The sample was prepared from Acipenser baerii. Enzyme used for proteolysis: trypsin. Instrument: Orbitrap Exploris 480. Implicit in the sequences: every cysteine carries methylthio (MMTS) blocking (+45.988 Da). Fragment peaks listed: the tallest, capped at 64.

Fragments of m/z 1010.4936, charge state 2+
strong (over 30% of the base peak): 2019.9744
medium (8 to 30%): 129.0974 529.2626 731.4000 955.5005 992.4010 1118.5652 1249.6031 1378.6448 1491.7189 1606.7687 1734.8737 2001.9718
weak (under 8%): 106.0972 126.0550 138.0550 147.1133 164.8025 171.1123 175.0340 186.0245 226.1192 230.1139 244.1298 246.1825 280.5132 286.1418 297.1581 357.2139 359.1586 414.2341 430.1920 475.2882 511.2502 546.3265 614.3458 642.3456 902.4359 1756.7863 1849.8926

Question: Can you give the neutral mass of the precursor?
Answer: A neutral mass of 2018.973 Da follows from (m/z − 1.00728) × 2.

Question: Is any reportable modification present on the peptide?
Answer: No, none to report.

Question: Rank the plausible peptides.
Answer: VADKDIEMYSHGQATQVK (near certain)

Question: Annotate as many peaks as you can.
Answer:
147.11	y(1)
171.11	b(2)
230.11	internal TQ
244.13	internal DK
246.18	y(2)
286.14	b(3)
357.21	y(3)-NH3
359.16	internal DKD
414.23	b(4)
430.19	internal ADKD
475.29	y(4)
511.25	b(5)-H2O
529.26	b(5)
546.33	y(5)
642.35	b(6)
731.40	y(7)
902.44	b(8)
955.50	y(9)
1118.57	y(10)
1249.60	y(11)
1378.64	y(12)
1491.72	y(13)
1606.77	y(14)
1734.87	y(15)
1756.79	b(16)-H2O
1849.89	y(16)
2019.97	precursor

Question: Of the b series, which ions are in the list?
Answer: b2, b3, b4, b5, b6 and b8.

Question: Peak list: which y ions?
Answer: y1, y2, y4, y5, y7, y9, y10, y11, y12, y13, y14, y15 and y16.

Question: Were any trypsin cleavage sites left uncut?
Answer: The enzyme failed to cut after K4, giving a count of 1.

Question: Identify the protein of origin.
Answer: Guanylate cyclase (EOD39_8564, A0A662YZ26, Acipenser ruthenus), residues 2480 to 2497.